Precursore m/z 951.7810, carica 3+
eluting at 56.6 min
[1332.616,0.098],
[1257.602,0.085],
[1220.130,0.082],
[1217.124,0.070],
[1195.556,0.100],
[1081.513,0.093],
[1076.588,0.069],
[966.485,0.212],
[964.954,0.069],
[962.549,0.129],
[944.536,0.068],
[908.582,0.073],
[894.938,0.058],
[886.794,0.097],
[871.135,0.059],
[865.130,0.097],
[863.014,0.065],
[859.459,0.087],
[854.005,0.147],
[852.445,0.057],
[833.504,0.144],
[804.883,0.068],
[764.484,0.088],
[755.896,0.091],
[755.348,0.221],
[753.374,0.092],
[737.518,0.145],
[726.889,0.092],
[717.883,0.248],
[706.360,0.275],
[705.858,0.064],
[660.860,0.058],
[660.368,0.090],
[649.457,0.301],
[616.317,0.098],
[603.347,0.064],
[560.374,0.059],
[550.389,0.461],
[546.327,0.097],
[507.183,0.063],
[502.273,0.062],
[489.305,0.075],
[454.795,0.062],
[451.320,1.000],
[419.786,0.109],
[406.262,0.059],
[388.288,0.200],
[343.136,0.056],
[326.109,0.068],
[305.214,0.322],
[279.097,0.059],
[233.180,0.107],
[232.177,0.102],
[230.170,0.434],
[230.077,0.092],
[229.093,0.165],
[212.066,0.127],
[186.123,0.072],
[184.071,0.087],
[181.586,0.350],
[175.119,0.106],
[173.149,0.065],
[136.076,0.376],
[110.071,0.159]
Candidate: (+304.21)-K(+304.21)GNS(+79.97)NNNDM(+15.99)NES(+79.97)DVVK(+304.21)
P(correct): 99%
Alternative assignments: -
Precursor error: -0.8 ppm
Share of listed intensity explained: 39%
Cleavages seen: 6 of 15
Order not shown by the fragments: G2-N3, S4-S12
Annotation:
ion	m/z
whole tag	305.214
int. NNN	343.136
y1	451.320
b3++	454.795
b4-H3PO4++	489.305
b5-H3PO4++	546.327
y2	550.389
b6-H3PO4++	603.347
y3	649.457
b7-H3PO4++	660.368
b8-H3PO4++	717.883
b1	737.518
y4	764.484
y5-H3PO4	833.504
b3	908.582
y6-H3PO4	962.549
y7-H3PO4	1076.588
y8-CH4SO	1257.602

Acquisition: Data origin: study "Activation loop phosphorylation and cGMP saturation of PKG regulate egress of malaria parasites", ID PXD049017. This sample is of Plasmodium falciparum 3D7 origin. Sample conditions: strain: 3D7; material: schizonts; treatment: compound 2 for 2 h then washout for 15 min; extract: phosphopeptides (SMOAC TiO2 and Fe-NTA), high pH reversed-phase fraction; tmt mix: PKG-GFP control, pkg T695A and pkg T695E lines (rapamycin treated), 3 biological x 2 technical replicates; fraction: 4. Peptides were produced with trypsin as the protease. Which instrument and fragmentation? Orbitrap Eclipse and HCD.